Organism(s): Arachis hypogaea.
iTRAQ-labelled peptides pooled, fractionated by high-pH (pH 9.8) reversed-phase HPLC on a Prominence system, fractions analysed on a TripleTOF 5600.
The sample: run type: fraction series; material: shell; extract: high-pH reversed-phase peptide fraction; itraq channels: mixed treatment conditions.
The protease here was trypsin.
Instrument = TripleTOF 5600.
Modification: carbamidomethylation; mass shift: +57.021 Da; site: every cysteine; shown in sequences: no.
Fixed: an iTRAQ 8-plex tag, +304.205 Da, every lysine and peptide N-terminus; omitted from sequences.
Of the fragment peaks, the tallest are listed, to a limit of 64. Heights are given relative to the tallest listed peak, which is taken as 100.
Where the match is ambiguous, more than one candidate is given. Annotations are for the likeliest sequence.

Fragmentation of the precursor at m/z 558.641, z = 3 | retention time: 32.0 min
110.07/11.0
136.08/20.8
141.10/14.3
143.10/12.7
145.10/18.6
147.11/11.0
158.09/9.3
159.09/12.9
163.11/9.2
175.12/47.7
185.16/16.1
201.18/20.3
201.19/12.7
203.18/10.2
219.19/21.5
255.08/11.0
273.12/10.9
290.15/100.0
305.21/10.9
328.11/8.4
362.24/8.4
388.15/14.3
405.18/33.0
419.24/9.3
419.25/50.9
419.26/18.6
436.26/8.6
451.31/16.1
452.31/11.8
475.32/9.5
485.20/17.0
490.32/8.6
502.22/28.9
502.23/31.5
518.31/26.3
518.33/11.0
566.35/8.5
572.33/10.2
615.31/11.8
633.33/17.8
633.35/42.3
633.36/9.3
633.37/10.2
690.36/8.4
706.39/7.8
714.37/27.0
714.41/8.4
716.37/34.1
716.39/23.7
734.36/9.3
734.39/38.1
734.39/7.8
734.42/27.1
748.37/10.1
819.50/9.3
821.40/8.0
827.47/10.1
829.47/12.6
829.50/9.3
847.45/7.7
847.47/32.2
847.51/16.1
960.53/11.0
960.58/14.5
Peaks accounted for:
y1	175.12
y2	290.15
y3	405.18
y4	502.22
y5	615.31
y6	714.37
y7	827.47
y11^3+	419.24
b1	419.25
b2	518.33
b3	633.35
b4	734.39
b5	847.47
b6	960.58
y1-NH3	158.09
y2-NH3	273.12
y3-NH3	388.15
y4-NH3	485.20
b4-H2O	716.39
b5-H2O	829.47
a2	490.32
a5	819.50
internal PN[+0.9840]D	328.11
Sequence: NVDTLIVIPN[+0.9840]DR
Estimated probability: 0.99
Modifications: deamidation on N10 | Formula: C66[13C]7H124N19[15N]O24 | Theoretical neutral mass: 1672.9303 Da | Intensity explained: 48% | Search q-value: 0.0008 | Observed mass: 1672.901 Da